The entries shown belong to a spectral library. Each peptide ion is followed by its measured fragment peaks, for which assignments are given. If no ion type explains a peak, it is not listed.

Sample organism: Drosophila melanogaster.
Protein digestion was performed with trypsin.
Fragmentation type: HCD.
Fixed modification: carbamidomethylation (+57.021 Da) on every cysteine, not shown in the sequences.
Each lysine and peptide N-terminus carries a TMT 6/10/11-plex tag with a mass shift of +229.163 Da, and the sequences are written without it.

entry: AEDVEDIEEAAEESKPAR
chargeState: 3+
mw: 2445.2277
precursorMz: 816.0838
peak_mz: [102.055, 169.097, 173.092, 175.119, 201.087, 201.124, 227.066, 229.119, 230.170, 245.077, 259.092, 273.212, 301.207, 312.119, 326.182, 330.130, 343.209, 344.145, 402.255, 430.250, 545.277, 644.346, 773.389, 787.499, 888.416, 1001.500, 1130.543, 1187.659]
height: [21, 7, 6, 26, 13, 15, 11, 8, 100, 20, 6, 21, 15, 6, 12, 6, 18, 8, 5, 14, 90, 30, 19, 7, 70, 6, 7, 6]
ion: ["immonium E", "PA internal", "EA-CO internal", "y1", "EA internal", "VE-CO internal", "ED-H2O internal", "VE internal", "cleaved tag", "ED internal", "EE internal", "a1", "b1", "EEA-H2O internal", "y3-NH3", "EEA internal", "y3", "EDV internal", "a2", "b2", "b3", "b4", "b5", "y5", "b6", "b7", "b8", "y9"]
Match confidence: 99%

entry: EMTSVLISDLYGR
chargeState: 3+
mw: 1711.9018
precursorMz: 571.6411
peak_mz: [136.076, 158.092, 175.119, 201.124, 215.114, 230.170, 232.141, 316.150, 331.218, 359.212, 378.177, 395.204, 462.258, 490.254, 508.288, 563.308, 573.292, 591.301, 650.339, 660.323, 678.333, 710.347, 749.408, 759.392, 777.402, 823.430]
height: [51, 38, 41, 11, 22, 47, 11, 31, 25, 67, 24, 15, 13, 28, 66, 13, 16, 47, 32, 76, 100, 39, 24, 14, 35, 25]
ion: ["immonium Y", "y1-NH3", "y1", "IS internal", "y2-NH3", "cleaved tag", "y2", "ISD internal", "a1", "b1", "y3-NH3", "y3", "a2", "b2", "y4", "a3", "b3-H2O", "b3", "a4", "b4-H2O", "b4", "y6", "a5", "b5-H2O", "b5", "y7"]
Match confidence: 99%